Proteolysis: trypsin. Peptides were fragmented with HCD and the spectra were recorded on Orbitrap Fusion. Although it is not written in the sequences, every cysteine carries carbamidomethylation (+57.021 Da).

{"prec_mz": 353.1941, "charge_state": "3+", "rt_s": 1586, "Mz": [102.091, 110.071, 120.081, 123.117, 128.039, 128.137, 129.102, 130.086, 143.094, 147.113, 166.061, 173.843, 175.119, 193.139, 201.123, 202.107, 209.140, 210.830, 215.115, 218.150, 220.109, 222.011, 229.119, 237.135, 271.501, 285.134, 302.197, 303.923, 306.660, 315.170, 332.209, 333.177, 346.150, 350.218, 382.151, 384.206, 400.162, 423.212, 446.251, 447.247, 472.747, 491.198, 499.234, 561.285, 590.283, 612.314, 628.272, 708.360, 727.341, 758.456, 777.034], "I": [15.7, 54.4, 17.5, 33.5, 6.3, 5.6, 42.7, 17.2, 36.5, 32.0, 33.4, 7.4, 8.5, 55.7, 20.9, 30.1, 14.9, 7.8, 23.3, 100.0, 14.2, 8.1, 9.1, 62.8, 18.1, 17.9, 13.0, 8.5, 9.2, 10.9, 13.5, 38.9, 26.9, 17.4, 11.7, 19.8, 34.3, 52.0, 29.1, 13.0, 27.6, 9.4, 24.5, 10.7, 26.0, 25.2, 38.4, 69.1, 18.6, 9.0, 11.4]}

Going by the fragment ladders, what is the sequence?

Given a precursor m/z of 353.1941 and a charge of 3+, the neutral mass equals 1056.560 Da.

y series, C-terminal end first, starting from the mass of water plus a proton (19.018):
y1 147.113: +128.095 = K
y2 218.150: +71.037 = A
y3 333.177: +115.027 = D
y5 561.285: +228.108 = a gap, perhaps D + L/I, or E + V, or M + P
y6 708.360: +147.075 = F
Delta mass, final y ion to intact peptide (MH+): 349.21 = an unresolved gap

b ions, from the N-terminus, starting at a proton (1.007):
b 350.218: +349.211 = an unresolved gap
b 612.314: +262.096 = a gap, perhaps D + F, or M + M

Between the cleavages of b 612.314 and y 561.285, by the precursor mass: 115.02 = D
Between the cleavages of b 612.314 and y 333.177, by the precursor mass: 113.08 = L/I

So far the sequence reads <gap 349.211>FDLDAK, with masses in place of the unread parts. Read L as L or I.

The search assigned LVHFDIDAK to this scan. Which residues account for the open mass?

The gap of 349.211 is LVH, calculated 349.211.
The whole peptide comes to 1056.560 Da, against 1056.560 measured.

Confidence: 99%
Annotation:
110.071	immonium H
120.081	immonium F
129.102	y1-H2O+
130.086	y1-NH3+
147.113	y1+
201.123	y2-NH3+
209.140	VH-CO internal
218.150	y2+
229.119	DI internal
237.135	VH internal
285.134	HF internal
306.660	b5++
315.170	y3-H2O+
332.209	b3-H2O+
333.177	y3+
350.218	b3+
384.206	VHF internal
400.162	HFD internal
423.212	y7++
472.747	y8++
499.234	VHFD internal
561.285	y5+
612.314	b5+
708.360	y6+